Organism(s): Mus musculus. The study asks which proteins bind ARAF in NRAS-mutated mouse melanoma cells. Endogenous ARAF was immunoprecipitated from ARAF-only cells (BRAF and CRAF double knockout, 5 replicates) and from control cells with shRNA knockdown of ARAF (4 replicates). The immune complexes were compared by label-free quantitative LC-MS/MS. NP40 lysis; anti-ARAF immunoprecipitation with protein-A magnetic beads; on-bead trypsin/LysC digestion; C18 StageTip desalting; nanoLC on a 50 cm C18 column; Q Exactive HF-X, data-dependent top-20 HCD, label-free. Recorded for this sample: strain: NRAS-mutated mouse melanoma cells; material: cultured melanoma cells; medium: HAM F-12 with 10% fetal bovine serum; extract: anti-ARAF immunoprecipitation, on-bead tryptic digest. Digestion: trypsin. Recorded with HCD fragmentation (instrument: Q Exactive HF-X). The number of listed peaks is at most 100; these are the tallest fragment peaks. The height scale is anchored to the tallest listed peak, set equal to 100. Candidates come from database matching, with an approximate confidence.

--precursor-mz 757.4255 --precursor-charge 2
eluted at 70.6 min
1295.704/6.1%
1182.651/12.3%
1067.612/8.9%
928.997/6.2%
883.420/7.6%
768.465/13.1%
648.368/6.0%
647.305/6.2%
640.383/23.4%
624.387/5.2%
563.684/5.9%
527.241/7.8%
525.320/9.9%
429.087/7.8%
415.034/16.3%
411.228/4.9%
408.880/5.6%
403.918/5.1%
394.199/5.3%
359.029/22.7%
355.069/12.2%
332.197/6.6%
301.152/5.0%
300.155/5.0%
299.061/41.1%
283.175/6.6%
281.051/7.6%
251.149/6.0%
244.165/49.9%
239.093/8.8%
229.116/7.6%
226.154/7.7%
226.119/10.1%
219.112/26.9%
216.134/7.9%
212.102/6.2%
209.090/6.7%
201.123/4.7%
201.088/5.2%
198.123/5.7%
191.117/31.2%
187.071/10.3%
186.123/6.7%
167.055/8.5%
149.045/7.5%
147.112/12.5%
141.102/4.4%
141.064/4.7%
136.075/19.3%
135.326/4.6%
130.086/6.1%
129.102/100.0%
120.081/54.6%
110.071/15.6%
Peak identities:
147.112 → y1
244.165 → y2
640.383 → y5
768.465 → y6
1067.612 → y9
1182.651 → y10
648.368 → y11++
219.112 → b2
332.197 → b3
647.305 → b6
129.102 → y1-H2O
130.086 → y1-NH3
226.154 → y2-H2O
525.320 → y4-H2O
191.117 → a2
300.155 → LDA internal
120.081 → immonium F
Possible identities: {"AFLDAEVKPLWPK": "99%"}
Modified residues: none | Elemental formula: C74H112N16O18 | Theoretical neutral mass: 1512.8341 Da | Intensity explained: 54% | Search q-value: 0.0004 | Source protein: Ubinuclein-1 (Ubn1, Q4G0F8) | Taxon: Mus musculus | Neutral mass: 1512.836 Da